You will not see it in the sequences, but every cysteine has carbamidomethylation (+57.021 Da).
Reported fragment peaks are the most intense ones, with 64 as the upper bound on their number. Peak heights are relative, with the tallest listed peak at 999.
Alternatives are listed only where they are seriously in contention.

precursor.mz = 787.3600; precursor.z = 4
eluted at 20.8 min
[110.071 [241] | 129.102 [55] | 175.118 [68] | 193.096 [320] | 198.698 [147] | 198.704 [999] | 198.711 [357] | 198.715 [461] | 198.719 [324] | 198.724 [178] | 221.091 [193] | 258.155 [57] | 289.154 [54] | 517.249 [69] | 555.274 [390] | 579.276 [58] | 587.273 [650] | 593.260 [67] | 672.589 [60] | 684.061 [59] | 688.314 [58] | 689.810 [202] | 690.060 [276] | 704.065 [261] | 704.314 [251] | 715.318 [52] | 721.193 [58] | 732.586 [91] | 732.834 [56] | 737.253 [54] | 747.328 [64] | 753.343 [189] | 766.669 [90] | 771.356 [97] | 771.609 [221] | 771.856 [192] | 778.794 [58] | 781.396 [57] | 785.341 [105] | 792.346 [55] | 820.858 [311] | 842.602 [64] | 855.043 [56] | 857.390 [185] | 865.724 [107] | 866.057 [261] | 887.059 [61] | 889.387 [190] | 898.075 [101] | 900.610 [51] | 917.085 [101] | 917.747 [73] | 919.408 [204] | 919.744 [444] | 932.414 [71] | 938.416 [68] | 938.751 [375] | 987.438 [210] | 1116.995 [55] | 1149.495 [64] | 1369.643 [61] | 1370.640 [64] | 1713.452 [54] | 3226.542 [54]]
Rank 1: GYLGPPHQGPPMHHASGHDTRGPSSHEM(+15.99)R
Assignment confidence: 90%
Formula: C132H196N46O41S2
Monoisotopic mass: 3145.4108 Da
Mass error: +0.0 ppm
Protein match: Cleavage stimulation factor subunit 2 tau variant (CSTF2T, Q9H0L4)
Residues: 353-381
Order not fixed by the main ion series: G1-Y2, P6-G9, P10-H13, S16-D19, T20-M28
What each peak is: 587.273 -> y10^2; 919.744 -> y25^3 isotope; 555.274 -> y10-CH4SO^2; 193.096 -> a2; 820.858 -> y15^2; 704.065 -> y26^4; 704.314 -> y12-H2O^2; 110.071 -> imm. H; 771.609 -> p-CH4SO^4 isotope; 987.438 -> b19^2; 919.408 -> y25^3; 221.091 -> b2; 771.856 -> p-CH4SO^4 2nd isotope; 889.387 -> y16^2; 753.343 -> y14-CH4SO^2; 857.390 -> y16-CH4SO^2; 785.341 -> y14^2; 771.356 -> p-CH4SO^4; 517.249 -> int(PPHQG); 938.416 -> y26^3; 175.118 -> y1; 593.260 -> y16^3; 1370.640 -> b13 isotope; 747.328 -> y20^3; 887.059 -> y24^3; 1369.643 -> b13; 258.155 -> y2-CH4SO

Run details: The sample derives from Homo sapiens. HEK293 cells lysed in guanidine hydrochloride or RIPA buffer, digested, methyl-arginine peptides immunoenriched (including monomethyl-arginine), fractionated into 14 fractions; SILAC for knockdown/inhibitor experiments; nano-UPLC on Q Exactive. Sample details: strain: HEK293; material: cells; method: SILAC labelling; fraction: 04. Proteins were proteolysed with trypsin. Precursors were fragmented using HCD.